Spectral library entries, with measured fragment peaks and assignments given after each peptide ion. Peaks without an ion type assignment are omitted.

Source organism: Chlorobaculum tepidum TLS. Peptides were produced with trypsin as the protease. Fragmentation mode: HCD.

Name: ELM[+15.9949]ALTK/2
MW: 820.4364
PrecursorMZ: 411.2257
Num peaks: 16
185.128 58 int. AL
191.085 67 int. M[+15.9949]A-CO
215.139 509 a_2
219.079 136 int. M[+15.9949]A
225.123 144 b_2-H2O
230.150 202 y_2-H2O
248.160 910 y_2
332.163 154 int. LM[+15.9949]A
361.246 236 y_3
372.159 999 b_3-H2O
402.705 121 p-NH3^2
414.271 58 y_4-H2O
432.281 469 y_4
443.196 143 b_4-H2O
515.318 260 y_5-CH4SO
579.318 296 y_5
Certainty: 0.99

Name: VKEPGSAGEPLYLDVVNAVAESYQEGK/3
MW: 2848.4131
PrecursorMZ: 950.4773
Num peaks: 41
204.134 212 y_2
211.144 308 b_2-NH3
214.119 135 int. VN
216.098 99 int. GSA
227.102 179 int. EP
228.171 262 b_2
258.108 176 int. QE
285.156 350 int. VNA
288.118 133 int. AES
292.129 155 int. YQ
313.151 145 int. PGSA
315.166 218 y_3-H2O
333.177 244 y_3
339.202 124 b_3-H2O
357.214 222 b_3
374.208 203 int. PLY
379.162 105 int. SYQ
392.181 238 int. YLD
443.226 157 y_4-H2O
444.208 220 y_4-NH3
461.235 248 y_4
499.215 343 int. PGSAGE
602.318 464 int. PLYLD
614.815 150 b_12^2
624.297 283 y_5
709.353 135 b_8-NH3
711.331 548 y_6
728.869 239 b_14^2
778.404 131 b_15^2
840.373 428 y_7
855.422 525 b_9
911.410 999 y_8
920.478 104 b_18^2
1010.478 641 y_9
1065.556 355 b_11
1081.512 328 y_10
1178.527 130 y_11-NH3
1195.559 402 y_11
1228.620 267 b_12
1294.626 230 y_12
1456.733 253 b_14
Certainty: 0.99